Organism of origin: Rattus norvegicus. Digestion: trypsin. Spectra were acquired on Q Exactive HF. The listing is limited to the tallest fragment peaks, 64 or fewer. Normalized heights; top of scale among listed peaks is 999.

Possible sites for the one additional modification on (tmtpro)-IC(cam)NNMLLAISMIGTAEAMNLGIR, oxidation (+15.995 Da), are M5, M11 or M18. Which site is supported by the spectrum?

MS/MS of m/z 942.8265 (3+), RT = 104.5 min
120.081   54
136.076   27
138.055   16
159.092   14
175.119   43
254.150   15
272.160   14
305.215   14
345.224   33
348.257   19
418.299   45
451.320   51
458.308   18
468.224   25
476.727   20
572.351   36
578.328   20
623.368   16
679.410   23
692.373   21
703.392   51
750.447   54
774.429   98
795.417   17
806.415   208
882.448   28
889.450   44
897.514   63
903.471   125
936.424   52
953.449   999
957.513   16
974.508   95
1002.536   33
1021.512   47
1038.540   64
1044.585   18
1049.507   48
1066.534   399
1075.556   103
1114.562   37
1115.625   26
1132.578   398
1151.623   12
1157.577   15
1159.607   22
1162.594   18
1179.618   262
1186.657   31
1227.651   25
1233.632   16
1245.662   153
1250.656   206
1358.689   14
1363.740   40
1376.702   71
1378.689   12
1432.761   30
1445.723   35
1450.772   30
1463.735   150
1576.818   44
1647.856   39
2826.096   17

Checked against b5 at 953.449, b6 at 1066.534 and b7 at 1179.618: M5 fits, no fit for M11. The ion evidence from b5 at 953.449, b6 at 1066.534 and y11 at 1132.578 matches a modified M5 and not a modification on M18. The residue carrying it is M5: (tmtpro)-IC(cam)NNM(ox)LLAISMIGTAEAMNLGIR.

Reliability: firm, 99%
Matched peaks: y1 175.119, AIS-H2O internal 254.150, AIS internal 272.160, intact tag 305.215, y3 345.224, b1 418.299, y4 458.308, y5 572.351, b2 578.328, b3 692.373, y6 703.392, y7 774.429, b4 806.415, b5-CH4SO 889.450, y8 903.471, b5-NH3 936.424, b5 953.449, y9 974.508, b6-CH4SO 1002.536, a6 1038.540, b6-NH3 1049.507, b6 1066.534, y10 1075.556, y11-H2O 1114.562, b7-CH4SO 1115.625, y11 1132.578, a7 1151.623, b7-NH3 1162.594, b7 1179.618, b8-CH4SO 1186.657, y12-H2O 1227.651, b8-NH3 1233.632, y12 1245.662, b8 1250.656, y13-H2O 1358.689, b9 1363.740, y13 1376.702, b10-H2O 1432.761, y14-H2O 1445.723, b10 1450.772, y14 1463.735, y15 1576.818, y16 1647.856